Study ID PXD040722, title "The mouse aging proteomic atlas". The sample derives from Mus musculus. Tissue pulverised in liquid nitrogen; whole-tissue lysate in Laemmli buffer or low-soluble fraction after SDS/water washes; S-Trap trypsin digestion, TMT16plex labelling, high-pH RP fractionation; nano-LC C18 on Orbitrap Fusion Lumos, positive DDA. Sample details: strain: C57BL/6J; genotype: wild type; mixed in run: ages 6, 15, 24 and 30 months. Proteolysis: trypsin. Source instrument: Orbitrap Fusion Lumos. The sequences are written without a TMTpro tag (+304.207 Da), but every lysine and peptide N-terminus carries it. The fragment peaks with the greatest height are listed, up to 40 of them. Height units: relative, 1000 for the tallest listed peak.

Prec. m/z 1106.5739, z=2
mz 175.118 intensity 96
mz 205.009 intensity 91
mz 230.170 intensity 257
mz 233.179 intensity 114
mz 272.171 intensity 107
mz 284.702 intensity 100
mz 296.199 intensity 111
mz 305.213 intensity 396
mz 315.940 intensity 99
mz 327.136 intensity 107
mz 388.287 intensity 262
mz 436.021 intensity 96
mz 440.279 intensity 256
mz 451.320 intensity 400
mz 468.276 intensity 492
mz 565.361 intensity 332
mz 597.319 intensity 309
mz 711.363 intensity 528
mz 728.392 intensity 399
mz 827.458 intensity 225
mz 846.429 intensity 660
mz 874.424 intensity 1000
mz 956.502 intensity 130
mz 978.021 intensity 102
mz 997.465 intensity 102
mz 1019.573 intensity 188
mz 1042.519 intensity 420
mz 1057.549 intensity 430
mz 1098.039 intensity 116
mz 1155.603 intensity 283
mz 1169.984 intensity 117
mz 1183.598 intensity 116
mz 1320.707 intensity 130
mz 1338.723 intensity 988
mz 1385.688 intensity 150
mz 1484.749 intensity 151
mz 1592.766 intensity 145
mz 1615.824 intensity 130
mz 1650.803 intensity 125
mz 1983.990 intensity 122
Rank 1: YEGGYPALTEVM[Dioxidation]NK (confidence 90%)
Modified residues: dioxidation on M12; Monoisotopic mass: 2211.1379 Da; Error: -2.1 ppm; Backbone bonds with an ion: 11 of 13; Organism: Mus musculus
Peak identities: 451.32: y1, 565.36: y2, 728.39: y3, 827.46: y4, 956.50: y5, 1057.55: y6, 1338.72: y9, 1615.82: y12, 468.28: b1, 597.32: b2, 711.36: b4, 874.42: b5, 1042.52: b7, 1155.60: b8, 1385.69: b10, 1484.75: b11, 1320.71: y9-H2O, 440.28: a1, 846.43: a5, 305.21: tag ion